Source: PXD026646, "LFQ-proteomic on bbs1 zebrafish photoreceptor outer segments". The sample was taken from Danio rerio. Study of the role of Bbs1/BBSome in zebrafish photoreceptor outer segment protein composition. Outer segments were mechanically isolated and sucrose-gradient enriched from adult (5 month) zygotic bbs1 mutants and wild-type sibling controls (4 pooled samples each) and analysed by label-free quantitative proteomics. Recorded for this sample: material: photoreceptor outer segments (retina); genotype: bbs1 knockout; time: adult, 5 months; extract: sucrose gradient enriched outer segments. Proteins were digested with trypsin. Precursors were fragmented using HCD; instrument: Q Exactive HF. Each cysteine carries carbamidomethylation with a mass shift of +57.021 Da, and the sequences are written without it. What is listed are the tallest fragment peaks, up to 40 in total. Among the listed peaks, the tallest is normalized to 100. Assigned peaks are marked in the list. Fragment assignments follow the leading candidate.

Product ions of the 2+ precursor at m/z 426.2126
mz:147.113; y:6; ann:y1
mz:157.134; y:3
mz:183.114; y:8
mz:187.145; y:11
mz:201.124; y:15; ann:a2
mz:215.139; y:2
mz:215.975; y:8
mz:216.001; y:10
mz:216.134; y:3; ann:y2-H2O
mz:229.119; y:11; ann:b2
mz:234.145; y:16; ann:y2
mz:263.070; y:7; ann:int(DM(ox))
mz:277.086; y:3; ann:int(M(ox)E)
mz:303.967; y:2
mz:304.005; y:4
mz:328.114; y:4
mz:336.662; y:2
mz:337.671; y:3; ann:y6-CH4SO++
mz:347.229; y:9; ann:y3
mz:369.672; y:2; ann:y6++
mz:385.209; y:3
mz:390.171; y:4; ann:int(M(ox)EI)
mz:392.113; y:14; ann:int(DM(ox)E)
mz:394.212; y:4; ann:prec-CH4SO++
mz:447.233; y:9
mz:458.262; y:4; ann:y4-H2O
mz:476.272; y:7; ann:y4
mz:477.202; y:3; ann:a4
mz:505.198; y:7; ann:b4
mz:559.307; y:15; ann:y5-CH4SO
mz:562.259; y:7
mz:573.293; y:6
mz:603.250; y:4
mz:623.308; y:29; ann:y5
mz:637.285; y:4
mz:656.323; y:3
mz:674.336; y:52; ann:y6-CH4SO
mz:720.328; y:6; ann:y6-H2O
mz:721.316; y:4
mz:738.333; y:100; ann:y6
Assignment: IDM(ox)EISK
Assignment confidence: favoured
Lower-ranked matches: IDM(ox)ELSK (outside chance)
These differ only by I and L, which have the same mass.
Measured neutral mass: 850.411 Da